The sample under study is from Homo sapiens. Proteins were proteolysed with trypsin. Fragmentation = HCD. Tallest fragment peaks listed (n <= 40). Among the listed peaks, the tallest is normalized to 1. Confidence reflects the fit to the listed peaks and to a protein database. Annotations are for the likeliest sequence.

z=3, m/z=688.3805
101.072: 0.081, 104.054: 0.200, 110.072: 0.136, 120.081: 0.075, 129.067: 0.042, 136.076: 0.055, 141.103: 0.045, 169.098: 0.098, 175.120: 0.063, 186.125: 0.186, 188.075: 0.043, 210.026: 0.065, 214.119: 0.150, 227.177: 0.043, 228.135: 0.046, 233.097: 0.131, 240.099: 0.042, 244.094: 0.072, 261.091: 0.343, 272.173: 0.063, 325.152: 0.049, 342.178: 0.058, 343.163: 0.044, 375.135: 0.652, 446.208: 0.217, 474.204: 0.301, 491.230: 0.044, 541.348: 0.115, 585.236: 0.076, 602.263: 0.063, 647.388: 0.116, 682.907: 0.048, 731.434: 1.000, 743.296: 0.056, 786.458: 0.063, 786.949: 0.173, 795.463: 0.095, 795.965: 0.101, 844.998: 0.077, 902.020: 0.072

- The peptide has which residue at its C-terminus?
  Arginine (R).

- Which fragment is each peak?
  Q immonium = 101.07, M immonium = 104.05, PA-CO internal = 141.10, PA internal = 169.10, y1 = 175.12, NV-CO internal = 186.13, NV internal = 214.12, LL internal = 227.18, VQ internal = 228.14, a2 = 233.10, EN internal = 244.09, b2 = 261.09, y2 = 272.17, ENV-H2O internal = 325.15, NVQ internal = 342.18, ENV internal = 343.16, b3 = 375.14, a4 = 446.21, b4 = 474.20, b5-NH3 = 585.24, b5 = 602.26, y11++ = 647.39, y12++ = 682.91, y13++ = 731.43, y14-H2O++ = 786.46, y14-NH3++ = 786.95, y14++ = 795.46, y14++ isotope = 795.97, y15++ = 845.00, y16++ = 902.02

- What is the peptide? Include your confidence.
  MENVQPAPDNVLLTLRPR (prob. 0.99)